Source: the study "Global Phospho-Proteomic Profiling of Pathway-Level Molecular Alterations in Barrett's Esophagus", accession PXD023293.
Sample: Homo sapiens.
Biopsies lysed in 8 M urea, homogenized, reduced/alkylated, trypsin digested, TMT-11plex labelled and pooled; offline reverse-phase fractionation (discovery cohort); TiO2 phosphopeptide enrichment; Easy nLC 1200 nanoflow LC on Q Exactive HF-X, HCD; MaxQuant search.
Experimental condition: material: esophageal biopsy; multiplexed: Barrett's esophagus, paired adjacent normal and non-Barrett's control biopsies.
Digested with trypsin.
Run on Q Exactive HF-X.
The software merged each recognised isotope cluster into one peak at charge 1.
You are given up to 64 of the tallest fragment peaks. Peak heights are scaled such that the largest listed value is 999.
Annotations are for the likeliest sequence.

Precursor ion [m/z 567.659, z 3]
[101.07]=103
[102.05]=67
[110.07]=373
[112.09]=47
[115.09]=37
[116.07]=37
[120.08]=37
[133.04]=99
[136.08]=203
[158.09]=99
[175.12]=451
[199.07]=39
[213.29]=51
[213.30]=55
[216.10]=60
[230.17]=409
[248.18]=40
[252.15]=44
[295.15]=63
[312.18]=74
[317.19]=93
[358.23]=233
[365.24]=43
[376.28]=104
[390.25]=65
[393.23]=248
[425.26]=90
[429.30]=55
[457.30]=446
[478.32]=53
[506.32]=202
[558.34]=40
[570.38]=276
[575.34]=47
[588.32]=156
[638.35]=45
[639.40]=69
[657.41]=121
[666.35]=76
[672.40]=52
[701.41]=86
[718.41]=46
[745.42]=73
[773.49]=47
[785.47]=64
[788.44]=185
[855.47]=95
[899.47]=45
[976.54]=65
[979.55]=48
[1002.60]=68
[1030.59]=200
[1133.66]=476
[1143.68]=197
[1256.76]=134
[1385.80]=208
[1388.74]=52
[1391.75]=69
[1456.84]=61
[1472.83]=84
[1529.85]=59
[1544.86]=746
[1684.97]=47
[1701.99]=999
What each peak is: 175.12 -> y_1+, 457.30 -> b_2+, 230.17 -> whole tag, 110.07 -> imm H, 570.38 -> b_3+, 358.23 -> b_1+, 136.08 -> imm Y, 788.44 -> y_6+, 588.32 -> y_4+, 657.41 -> b_4+, 101.07 -> imm Q, 158.09 -> y_1-NH3+, 425.26 -> y_3+, 701.41 -> y_5+, 312.18 -> y_2+, 639.40 -> b_4-H2O+, 785.47 -> b_5+, 295.15 -> y_2-NH3+, 429.30 -> a_2+, 112.09 -> imm R-NH3, 899.47 -> y_7-NH3+
Possible identities:
1. (tmt)-QVLSQQSLYLHR - secure
Share of listed intensity explained: 40% | Cleavages seen: 11 of 11 | Precursor neutral mass: 1699.955 Da | Residues whose order the peaks leave open: none